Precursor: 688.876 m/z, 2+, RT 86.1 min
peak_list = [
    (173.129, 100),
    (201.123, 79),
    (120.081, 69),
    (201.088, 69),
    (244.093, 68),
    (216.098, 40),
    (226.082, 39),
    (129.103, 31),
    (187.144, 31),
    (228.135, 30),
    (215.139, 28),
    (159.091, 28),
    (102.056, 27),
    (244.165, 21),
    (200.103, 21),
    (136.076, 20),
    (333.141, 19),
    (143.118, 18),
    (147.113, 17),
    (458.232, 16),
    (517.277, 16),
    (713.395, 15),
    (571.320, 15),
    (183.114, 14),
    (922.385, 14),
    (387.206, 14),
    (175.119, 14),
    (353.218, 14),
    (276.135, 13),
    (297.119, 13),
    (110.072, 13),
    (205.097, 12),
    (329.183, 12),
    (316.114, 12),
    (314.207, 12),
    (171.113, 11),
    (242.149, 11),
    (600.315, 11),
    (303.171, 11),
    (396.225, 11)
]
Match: SLIGFAQLTINEA, 90%
Explained intensity: 44% | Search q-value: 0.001 | Species: Dreissena polymorpha | Order not shown by the fragments: S1-L2, G4-I10, N11-A13
Assigned peaks:
| m/z | ion |
|---|---|
| 102.056 | immonium E |
| 120.081 | immonium F |
| 173.129 | a2 |
| 183.114 | b2-H2O |
| 201.088 | y2-H2O |
| 201.123 | b2 |
| 276.135 | int GFA |
| 314.207 | b3 |
| 316.114 | y3-NH3 |
| 329.183 | int TIN |
| 333.141 | y3 |
| 353.218 | b4-H2O |
| 571.320 | b6-H2O |

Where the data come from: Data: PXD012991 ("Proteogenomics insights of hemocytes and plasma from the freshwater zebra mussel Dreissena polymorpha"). In terms of species, the sample is from Dreissena polymorpha. Digestion protease: trypsin. These spectra were measured on Q Exactive.